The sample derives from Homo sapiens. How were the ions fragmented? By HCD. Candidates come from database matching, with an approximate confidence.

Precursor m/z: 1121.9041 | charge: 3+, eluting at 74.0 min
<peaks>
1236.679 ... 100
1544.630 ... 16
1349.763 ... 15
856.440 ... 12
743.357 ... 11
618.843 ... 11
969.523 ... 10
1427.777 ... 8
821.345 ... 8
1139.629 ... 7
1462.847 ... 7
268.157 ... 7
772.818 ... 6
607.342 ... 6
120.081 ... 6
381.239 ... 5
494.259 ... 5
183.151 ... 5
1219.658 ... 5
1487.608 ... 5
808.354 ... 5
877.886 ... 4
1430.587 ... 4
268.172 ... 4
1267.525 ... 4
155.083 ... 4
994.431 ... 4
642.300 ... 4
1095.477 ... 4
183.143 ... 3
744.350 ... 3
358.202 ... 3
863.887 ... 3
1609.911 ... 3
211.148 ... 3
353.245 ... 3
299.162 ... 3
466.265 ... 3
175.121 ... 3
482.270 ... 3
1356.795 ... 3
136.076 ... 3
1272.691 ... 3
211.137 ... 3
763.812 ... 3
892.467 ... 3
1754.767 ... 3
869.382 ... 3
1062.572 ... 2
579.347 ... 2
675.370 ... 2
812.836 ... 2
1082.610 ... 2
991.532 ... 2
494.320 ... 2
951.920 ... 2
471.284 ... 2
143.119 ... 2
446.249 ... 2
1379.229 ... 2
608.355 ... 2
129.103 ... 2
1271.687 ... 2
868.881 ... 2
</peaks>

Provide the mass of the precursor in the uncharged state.
That works out to 3362.690 Da: (m/z − 1.00728) × 3.

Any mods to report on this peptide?
Yes. Modification entry: carbamidomethylation on C27.

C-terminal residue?
R, arginine.

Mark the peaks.
743.357: y6 | 856.440: y7 | 969.523: y8 | 1082.610: y9 | 1139.629: y10 | 1236.679: y11 | 618.843: y11^2 | 1349.763: y12 | 1462.847: y13 | 1609.911: y14 | 808.354: b8 | 994.431: b9 | 1095.477: b10 | 1267.525: b12 | 1430.587: b13 | 1487.608: b14 | 1544.630: b15 | 772.818: b15^2 | 821.345: b16^2 | 1754.767: b17 | 877.886: b17^2 | 1219.658: y11-17 | 763.812: b15-18^2 | 812.836: b16-17^2 | 868.881: b17-18^2 | 143.119: a2 | 120.081: imm F | 136.076: imm Y | 869.382: b17-18^2 13C

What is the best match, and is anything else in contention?
GLQAEDGHWTGDYGGPLFLLPGLLITC[Carbamidomethyl]HVAR
Confidence: 0.99

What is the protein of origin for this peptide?
Lanosterol synthase (LSS, P48449), residues 86 to 116.

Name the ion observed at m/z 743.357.
m/z 743.357 corresponds to y6, i.e. the last 6 residues (TCHVAR), charge 1+.

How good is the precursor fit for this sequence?
Error in ppm: +1.0 (calculated m/z 1121.9029).

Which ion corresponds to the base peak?
The peak at m/z 1236.679 is assigned to y11, which represents the last 11 residues (PGLLITCHVAR), charge 1+.